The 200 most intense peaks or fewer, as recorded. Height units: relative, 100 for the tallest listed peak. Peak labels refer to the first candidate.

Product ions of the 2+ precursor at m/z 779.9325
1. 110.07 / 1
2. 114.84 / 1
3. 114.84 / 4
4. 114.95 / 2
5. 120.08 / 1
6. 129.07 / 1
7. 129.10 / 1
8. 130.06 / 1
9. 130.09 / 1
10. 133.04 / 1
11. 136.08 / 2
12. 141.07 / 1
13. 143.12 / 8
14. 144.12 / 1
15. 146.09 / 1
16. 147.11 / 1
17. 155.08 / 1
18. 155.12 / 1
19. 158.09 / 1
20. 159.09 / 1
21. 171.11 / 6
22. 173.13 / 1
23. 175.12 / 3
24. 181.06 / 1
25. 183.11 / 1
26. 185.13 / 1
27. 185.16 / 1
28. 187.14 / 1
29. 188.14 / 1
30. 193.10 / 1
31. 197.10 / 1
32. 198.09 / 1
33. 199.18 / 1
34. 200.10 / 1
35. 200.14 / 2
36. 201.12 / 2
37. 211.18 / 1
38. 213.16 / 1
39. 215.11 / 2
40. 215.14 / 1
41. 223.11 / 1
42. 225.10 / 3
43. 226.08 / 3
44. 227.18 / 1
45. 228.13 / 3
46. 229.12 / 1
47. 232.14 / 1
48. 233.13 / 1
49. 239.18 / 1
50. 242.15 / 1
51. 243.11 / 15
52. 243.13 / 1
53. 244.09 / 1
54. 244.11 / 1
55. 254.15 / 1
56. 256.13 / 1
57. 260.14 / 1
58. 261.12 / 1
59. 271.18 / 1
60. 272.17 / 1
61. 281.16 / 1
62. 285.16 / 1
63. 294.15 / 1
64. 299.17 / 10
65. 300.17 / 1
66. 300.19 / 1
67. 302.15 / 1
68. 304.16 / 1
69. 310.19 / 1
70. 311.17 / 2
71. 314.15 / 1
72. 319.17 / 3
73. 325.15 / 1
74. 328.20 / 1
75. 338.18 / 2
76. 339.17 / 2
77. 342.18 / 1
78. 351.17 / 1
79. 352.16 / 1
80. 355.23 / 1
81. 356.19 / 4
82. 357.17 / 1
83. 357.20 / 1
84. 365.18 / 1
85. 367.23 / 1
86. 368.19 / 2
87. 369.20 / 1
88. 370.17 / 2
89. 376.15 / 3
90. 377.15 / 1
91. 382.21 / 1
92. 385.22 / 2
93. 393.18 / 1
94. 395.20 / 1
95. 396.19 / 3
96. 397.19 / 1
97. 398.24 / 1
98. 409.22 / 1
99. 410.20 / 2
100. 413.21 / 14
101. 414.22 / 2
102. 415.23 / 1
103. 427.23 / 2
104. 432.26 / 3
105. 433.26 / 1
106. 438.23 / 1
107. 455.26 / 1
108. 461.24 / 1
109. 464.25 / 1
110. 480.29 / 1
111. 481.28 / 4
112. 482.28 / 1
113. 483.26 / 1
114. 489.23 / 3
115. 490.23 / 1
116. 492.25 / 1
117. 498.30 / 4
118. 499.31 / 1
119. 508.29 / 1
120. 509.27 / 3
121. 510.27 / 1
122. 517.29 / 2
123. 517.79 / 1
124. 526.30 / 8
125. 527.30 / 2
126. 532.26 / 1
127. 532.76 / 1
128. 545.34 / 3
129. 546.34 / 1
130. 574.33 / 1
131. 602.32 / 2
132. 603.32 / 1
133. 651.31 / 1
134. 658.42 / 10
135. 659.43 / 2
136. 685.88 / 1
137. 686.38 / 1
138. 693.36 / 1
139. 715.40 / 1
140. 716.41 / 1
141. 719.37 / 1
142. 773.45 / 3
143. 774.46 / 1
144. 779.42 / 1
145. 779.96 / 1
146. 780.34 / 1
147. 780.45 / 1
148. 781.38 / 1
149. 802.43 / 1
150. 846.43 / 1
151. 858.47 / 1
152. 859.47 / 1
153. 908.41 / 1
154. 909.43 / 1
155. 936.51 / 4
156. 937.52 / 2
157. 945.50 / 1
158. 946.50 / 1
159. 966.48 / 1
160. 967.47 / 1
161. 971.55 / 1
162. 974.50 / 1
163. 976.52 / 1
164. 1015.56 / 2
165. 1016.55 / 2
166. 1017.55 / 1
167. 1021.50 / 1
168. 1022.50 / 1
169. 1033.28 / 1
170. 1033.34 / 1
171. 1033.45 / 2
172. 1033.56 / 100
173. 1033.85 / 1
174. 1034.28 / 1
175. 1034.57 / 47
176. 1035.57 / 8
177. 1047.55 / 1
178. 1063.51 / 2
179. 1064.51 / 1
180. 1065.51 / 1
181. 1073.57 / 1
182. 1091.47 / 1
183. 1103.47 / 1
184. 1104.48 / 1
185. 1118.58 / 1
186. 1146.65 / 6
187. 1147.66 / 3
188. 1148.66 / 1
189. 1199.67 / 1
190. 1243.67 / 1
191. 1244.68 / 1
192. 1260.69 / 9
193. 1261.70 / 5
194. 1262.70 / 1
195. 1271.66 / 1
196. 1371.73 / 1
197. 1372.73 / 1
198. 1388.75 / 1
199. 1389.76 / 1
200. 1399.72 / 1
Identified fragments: y9 = 1033.56, y9 isotope = 1034.57, QN internal = 243.11, b4 = 413.21, b3 = 299.17, y6 = 658.42, y11 = 1260.69, y9 2nd isotope = 1035.57, b5 = 526.30, a2 = 143.12, b2 = 171.11, y10 = 1146.65, y11 isotope = 1261.70, QNI internal = 356.19, y8 = 936.51, a5 = 498.30, VQ internal = 228.13, IPYD internal = 489.23, PYD internal = 376.15, y4 = 432.26, y5 = 545.34, y10 isotope = 1147.66, y7 = 773.45, y3 = 319.17, b4-NH3 = 396.19, y1 = 175.12, b5-NH3 = 509.27, y6 isotope = 659.43, y9-NH3 = 1016.55, y2-NH3 = 215.11, imm. Y = 136.08, PYDII internal = 602.32, VQ-CO internal = 200.14, y9-H2O = 1015.56, b5 isotope = 527.30, a4 = 385.22, b4 isotope = 414.22, y9^2+ = 517.29, LS internal = 201.12, y8 isotope = 937.52, VQN internal = 342.18, y12-NH3 = 1371.73, y12-H2O^2+ = 685.88, y2 = 232.14, y12 = 1388.75, PYDIIL internal = 715.40, y11-NH3 = 1243.67, y11 2nd isotope = 1262.70, LS-CO internal = 173.13, y12-H2O^2+ isotope = 686.38, QN internal isotope = 244.11, b3 isotope = 300.17, y9-NH3 isotope = 1017.55, y7 isotope = 774.46, II-CO internal = 199.18, PY-CO internal = 233.13, y9^2+ isotope = 517.79, y12 isotope = 1389.76, y12-NH3 isotope = 1372.73, a5 isotope = 499.31, b5-H2O = 508.29, II internal = 227.18, b5-NH3 isotope = 510.27, y5 isotope = 546.34, DI internal = 229.12, y10 2nd isotope = 1148.66, y11-NH3 isotope = 1244.68, LS-H2O internal = 183.11, IPYD internal isotope = 490.23, y4 isotope = 433.26, PYDII internal isotope = 603.32, a3 = 271.18, y1-NH3 = 158.09, PY internal = 261.12, b3-H2O = 281.16, b4-NH3 isotope = 397.19, QNI internal isotope = 357.20, VQNI internal = 455.26, PYD internal isotope = 377.15, b4-H2O = 395.20, a2 isotope = 144.12, y3-NH3 = 302.15, y4-NH3 = 415.23
Ranking:
1. AVQNIPYDIILSGR (almost certain, 99%)
Cleavages seen: 12 of 13
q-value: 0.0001
Neutral mass: 1557.850 Da

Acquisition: The digestion used trypsin. For these measurements the instrument was Orbitrap Exploris 480 and fragmentation was done by HCD.